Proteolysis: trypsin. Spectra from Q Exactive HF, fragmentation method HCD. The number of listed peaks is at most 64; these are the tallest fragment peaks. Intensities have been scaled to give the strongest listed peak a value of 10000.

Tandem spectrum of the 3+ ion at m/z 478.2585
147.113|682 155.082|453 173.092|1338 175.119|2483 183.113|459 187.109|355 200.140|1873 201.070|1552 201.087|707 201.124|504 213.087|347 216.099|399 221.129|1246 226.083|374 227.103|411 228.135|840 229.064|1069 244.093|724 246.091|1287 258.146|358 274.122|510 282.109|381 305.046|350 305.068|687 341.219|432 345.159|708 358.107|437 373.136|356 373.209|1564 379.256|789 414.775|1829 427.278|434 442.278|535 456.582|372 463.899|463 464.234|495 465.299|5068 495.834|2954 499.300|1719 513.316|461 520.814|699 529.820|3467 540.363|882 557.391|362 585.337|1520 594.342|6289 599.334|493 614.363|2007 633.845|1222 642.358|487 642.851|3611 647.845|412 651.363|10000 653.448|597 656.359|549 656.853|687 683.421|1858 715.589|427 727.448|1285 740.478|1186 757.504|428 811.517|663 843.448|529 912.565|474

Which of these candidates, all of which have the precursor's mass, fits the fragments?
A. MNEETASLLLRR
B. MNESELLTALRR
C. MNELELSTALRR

Answer: A
b and y ions matched: 10 for A, 5 for B and 5 for C.

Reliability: confident
Peak annotations:
int(TA-H2O)	155.082
int(TA)	173.092
y1	175.119
int(SL-H2O)	183.113
int(SL)	201.124
int(NE-CO)	216.099
int(NE-H2O)	226.083
b2-NH3	229.064
int(NE)	244.093
b2	246.091
b3-NH3	358.107
int(NEE)	373.136
int(TASL)	373.209
y6++	379.256
y7++	414.775
y3-NH3	427.278
y8++	465.299
y9-H2O++	520.814
y9++	529.820
y4-NH3	540.363
y4	557.391
y10-H2O++	585.337
y10++	594.342
y11-H2O++	642.358
y11-NH3++	642.851
y11++	651.363
y5-NH3	653.448
y6-NH3	740.478
y6	757.504
y7-NH3	811.517
y8-NH3	912.565
Probable co-eluting peptide: NLITAVAPR [z=2] - b2 228.135, b3 341.219, y4 442.278, y5 513.316, y6 614.363, y7 727.448